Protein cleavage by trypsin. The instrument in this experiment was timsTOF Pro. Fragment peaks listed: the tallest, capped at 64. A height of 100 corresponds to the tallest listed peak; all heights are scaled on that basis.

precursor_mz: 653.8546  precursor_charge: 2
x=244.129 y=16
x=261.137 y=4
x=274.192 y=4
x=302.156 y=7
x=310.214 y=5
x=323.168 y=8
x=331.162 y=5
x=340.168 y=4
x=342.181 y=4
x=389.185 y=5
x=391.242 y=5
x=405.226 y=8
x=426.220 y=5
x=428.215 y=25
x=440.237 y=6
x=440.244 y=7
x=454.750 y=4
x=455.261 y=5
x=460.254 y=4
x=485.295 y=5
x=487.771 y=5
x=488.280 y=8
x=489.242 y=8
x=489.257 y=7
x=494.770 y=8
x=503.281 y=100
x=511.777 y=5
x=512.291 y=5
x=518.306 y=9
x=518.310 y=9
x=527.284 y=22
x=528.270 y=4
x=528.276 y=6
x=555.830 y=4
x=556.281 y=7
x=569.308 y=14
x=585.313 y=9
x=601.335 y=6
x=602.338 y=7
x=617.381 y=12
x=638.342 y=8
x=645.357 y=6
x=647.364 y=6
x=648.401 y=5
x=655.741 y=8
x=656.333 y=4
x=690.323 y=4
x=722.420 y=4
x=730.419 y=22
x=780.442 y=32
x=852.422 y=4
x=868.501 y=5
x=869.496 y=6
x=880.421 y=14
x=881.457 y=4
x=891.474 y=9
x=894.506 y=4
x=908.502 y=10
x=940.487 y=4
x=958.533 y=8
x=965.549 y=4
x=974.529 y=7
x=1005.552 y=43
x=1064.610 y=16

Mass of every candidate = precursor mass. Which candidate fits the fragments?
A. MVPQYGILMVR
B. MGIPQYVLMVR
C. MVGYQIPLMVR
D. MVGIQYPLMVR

Pick B, MGIPQYVLMVR. The number of matched b and y ions is 3 for A, 10 for B, 3 for C and 3 for D.

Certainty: 99%
Peak assignments: 302.16 b3; 405.23 y3; 454.75 y7²⁺; 494.77 y8-NH3²⁺; 503.28 y8²⁺; 518.31 y4; 601.34 int PQYVL; 617.38 y5; 690.32 b6; 780.44 y6; 891.47 y7-NH3; 908.50 y7; 1005.55 y8